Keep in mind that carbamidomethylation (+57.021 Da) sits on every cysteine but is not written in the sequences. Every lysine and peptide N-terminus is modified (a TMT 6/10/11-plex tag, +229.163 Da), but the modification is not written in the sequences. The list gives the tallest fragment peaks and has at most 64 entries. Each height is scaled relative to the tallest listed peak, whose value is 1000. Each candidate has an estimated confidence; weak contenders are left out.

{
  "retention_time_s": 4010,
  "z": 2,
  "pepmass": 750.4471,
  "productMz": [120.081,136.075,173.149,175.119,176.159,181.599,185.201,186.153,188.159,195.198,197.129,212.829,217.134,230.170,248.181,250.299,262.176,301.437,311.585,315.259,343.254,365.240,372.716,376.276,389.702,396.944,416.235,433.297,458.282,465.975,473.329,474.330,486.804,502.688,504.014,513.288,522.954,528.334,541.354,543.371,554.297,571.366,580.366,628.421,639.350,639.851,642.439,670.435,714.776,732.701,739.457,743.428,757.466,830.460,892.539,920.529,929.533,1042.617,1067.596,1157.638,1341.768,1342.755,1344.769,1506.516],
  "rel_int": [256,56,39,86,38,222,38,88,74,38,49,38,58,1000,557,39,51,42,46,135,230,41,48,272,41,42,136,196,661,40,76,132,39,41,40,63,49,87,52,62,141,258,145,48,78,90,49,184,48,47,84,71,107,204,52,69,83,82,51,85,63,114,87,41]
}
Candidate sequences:
1) LDLVSYFGK - confident
Modified residues: only the fixed ones
Elemental formula: C66[13C]8H116N12[15N]2O18
Mass error: -0.3 ppm
Bond coverage: 8 of 8
Protein: 2',3'-cyclic-nucleotide 3'-phosphodiesterase (Cnp, P13233)
Location: 235-243
Species: Rattus norvegicus
Annotation:
* 230.170 = cleaved tag
* 458.282 = b2
* 376.276 = y1
* 571.366 = b3
* 120.081 = immonium F
* 343.254 = b1
* 830.460 = y5
* 433.297 = y2
* 670.435 = b4
* 580.366 = y3
* 315.259 = a1
* 757.466 = b5
* 1157.638 = y8
* 739.457 = b5-H2O
* 929.533 = y6
* 1042.617 = y7
* 743.428 = y4
* 920.529 = b6
* 543.371 = a3
* 136.075 = immonium Y
* 892.539 = a6
* 1067.596 = b7
* 642.439 = a4

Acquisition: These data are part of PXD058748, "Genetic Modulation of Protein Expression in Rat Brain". Organism: Rattus norvegicus. Sample conditions: material: whole brain. Cleaved with trypsin. Data were collected with HCD fragmentation on Orbitrap Fusion.